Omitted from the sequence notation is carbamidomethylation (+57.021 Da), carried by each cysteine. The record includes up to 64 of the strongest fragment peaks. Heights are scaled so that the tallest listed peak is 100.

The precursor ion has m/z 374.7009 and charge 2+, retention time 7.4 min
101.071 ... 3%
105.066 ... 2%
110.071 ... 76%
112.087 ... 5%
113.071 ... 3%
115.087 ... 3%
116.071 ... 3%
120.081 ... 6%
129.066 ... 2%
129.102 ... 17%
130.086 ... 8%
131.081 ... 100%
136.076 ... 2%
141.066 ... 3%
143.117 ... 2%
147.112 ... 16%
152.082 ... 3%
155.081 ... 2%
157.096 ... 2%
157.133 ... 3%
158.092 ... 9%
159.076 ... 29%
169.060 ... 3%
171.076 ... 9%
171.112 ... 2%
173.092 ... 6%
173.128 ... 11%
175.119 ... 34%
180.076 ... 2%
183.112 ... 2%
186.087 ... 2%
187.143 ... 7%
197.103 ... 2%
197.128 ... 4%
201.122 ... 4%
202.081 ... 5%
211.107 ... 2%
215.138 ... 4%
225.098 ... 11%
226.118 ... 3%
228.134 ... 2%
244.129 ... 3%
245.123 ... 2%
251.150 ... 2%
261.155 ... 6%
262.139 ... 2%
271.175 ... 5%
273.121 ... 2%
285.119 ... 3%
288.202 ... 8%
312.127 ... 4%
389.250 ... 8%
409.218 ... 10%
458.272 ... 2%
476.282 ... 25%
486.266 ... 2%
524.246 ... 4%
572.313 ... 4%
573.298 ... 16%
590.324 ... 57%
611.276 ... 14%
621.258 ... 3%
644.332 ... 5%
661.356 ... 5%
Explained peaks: {"112.087": "immonium R-NH3", "131.081": "a2", "141.066": "b2-H2O", "158.092": "y1-NH3", "159.076": "b2", "175.119": "y1", "186.087": "int. AN", "187.143": "int. TL-CO", "197.128": "int. TL-H2O", "202.081": "int. NS", "215.138": "int. TL", "245.123": "a3", "271.175": "y2-NH3", "273.121": "b3", "288.202": "y2", "389.250": "y3", "458.272": "y4-H2O", "476.282": "y4", "572.313": "y5-H2O", "573.298": "y5-NH3", "590.324": "y5", "644.332": "y6-NH3", "661.356": "y6"}
Best hit: SANSTLR
Chance of being right: 99%
Elemental formula: C29H53N11O12
Precursor mass error: -0.4 ppm
Share of listed intensity explained: 56%
Backbone bonds with an ion: 6 of 6
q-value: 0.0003

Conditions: Organism: Homo sapiens. Anti-Flag affinity purification from Flag-TMEM216 293FT cell extracts, SDS-PAGE with Coomassie staining, band excision, trypsin digestion, nanoLC-MS/MS on Q Exactive, MASCOT search. Sample conditions: strain: 293FT; material: cells; genotype: Flag-TMEM216 expression; treatment: Flag pull-down, bait TMEM216; extract: anti-Flag affinity eluate, SDS-PAGE gel band. The protein sample was treated with trypsin for digestion. Precursors were fragmented using HCD; instrument: Q Exactive.